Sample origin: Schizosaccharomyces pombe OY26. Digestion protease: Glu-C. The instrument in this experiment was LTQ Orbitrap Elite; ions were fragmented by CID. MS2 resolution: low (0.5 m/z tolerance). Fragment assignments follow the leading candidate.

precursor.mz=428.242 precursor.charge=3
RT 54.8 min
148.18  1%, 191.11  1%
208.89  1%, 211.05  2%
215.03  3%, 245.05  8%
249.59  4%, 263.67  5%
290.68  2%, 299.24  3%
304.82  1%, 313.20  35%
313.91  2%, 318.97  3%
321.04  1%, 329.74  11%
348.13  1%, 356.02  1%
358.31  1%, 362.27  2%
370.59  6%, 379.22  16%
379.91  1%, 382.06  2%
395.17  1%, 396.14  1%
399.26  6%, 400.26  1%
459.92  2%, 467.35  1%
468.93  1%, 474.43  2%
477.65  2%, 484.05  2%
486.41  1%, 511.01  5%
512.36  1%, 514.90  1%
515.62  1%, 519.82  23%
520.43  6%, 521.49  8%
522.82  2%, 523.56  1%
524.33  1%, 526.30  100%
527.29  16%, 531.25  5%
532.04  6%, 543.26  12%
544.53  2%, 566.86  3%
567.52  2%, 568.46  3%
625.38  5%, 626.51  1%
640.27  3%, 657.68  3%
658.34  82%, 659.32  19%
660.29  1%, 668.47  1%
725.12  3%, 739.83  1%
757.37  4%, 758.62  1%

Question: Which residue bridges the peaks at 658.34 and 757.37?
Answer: The two peaks differ by 99.03; this matches valine (V), residue mass 99.07.

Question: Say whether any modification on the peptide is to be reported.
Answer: No, none to report.

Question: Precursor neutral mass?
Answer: Subtract 1.00728 from the m/z and multiply the result by 3: 1281.704 Da.

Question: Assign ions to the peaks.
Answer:
y2: 245.05
b3 or b6^2+: 313.20
y6^2+: 329.74
y7^2+: 379.22
b10^2+: 519.82
b5: 526.30
b5 13C: 527.29
y5: 543.26
b11^2+: 568.46
b6: 625.38
b6 13C: 626.51
y6-H2O: 640.27
y6: 658.34
y6 13C: 659.32
y7: 757.37

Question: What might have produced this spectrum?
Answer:
#1 RVGNVVDGKIPE - 99%

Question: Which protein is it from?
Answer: Elongation factor 3 (tef3, O94489), residues 324 to 335.

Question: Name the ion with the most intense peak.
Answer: Assignment for m/z 526.30: b5, i.e. the first 5 residues (RVGNV), charge 1+.